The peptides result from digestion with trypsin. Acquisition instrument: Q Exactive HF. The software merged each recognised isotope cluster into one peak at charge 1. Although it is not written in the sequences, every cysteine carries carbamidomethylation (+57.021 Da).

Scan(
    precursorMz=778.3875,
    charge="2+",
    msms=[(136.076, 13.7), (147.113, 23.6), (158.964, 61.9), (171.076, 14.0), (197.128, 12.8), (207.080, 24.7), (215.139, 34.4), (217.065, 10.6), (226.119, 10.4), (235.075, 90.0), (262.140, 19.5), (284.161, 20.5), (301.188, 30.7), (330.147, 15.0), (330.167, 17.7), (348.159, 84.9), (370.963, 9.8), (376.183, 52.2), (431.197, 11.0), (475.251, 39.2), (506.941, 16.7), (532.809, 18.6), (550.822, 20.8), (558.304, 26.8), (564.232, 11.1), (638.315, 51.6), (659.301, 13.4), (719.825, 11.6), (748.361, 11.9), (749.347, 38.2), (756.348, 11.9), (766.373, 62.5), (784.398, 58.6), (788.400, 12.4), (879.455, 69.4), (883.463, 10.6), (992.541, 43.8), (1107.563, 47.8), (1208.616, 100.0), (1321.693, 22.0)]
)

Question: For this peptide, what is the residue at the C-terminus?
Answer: That is lysine (K).

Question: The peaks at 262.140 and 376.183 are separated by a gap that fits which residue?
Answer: The residue mass of asparagine (N) is 114.043, which matches the gap of 114.043.

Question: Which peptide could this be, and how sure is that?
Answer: {"M(ox)SLTDLIQYVNDK": "confident, 99%"}

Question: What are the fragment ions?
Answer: 147.113 -> y1; 262.140 -> y2; 376.183 -> y3; 475.251 -> y4; 638.315 -> y5; 766.373 -> y6; 879.455 -> y7; 992.541 -> y8; 1107.563 -> y9; 1208.616 -> y10; 1321.693 -> y11; 235.075 -> b2; 348.159 -> b3; 564.232 -> b5; 748.361 -> y6-H2O; 749.347 -> y6-NH3; 171.076 -> b2-CH4SO; 217.065 -> b2-H2O; 284.161 -> b3-CH4SO; 330.147 -> b3-H2O; 431.197 -> b4-H2O; 659.301 -> b6-H2O; 207.080 -> a2; 197.128 -> internal LT-H2O; 215.139 -> internal LT; 330.167 -> internal LTD; 136.076 -> Y immonium

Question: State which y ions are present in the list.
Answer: y1, y2, y3, y4, y5, y6, y7, y8, y9, y10 and y11.

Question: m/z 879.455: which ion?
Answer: What appears at m/z 879.455 is y7, namely the last 7 residues (IQYVNDK), charge 1+.